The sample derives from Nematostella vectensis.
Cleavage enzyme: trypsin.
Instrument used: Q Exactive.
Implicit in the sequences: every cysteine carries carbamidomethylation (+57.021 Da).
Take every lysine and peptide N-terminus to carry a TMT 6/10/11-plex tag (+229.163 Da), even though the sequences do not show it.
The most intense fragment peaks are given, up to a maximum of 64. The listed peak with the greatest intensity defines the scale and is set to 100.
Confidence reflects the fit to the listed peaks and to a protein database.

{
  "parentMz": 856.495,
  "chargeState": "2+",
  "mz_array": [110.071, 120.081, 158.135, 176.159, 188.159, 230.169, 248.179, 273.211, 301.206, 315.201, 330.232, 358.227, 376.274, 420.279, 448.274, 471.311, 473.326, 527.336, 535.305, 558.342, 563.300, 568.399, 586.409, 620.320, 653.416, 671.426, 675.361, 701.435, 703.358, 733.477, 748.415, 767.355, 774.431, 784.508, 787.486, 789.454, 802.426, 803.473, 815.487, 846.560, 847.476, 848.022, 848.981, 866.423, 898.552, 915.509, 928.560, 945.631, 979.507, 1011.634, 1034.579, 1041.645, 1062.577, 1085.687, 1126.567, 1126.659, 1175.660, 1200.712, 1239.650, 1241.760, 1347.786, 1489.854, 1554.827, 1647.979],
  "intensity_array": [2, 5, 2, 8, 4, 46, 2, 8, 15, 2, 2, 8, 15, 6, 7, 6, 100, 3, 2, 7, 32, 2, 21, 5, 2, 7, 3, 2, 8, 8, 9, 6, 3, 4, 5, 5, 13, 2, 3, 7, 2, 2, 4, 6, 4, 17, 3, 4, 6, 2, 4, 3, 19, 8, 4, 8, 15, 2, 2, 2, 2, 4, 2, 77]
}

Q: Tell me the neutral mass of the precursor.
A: (m/z − 1.00728) × 2 = 1710.975 Da.

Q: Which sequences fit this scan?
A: AFDGM(ox)VLFLPK 0.99

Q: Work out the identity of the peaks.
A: 120.081 imm F, 230.169 tag ion, 273.211 a1, 301.206 b1, 376.274 y1, 420.279 a2, 448.274 b2, 473.326 y2, 535.305 a3, 563.300 b3, 568.399 y3-H2O, 586.409 y3, 620.320 b4, 703.358 b5-CH4SO, 733.477 y4, 767.355 b5, 802.426 b6-CH4SO, 846.560 y5, 866.423 b6, 915.509 b7-CH4SO, 945.631 y6, 979.507 b7, 1062.577 b8-CH4SO, 1085.687 y8-CH4SO, 1126.567 b8, 1175.660 b9-CH4SO, 1200.712 y9-CH4SO, 1239.650 b9, 1347.786 y10-CH4SO

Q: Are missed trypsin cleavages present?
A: Zero.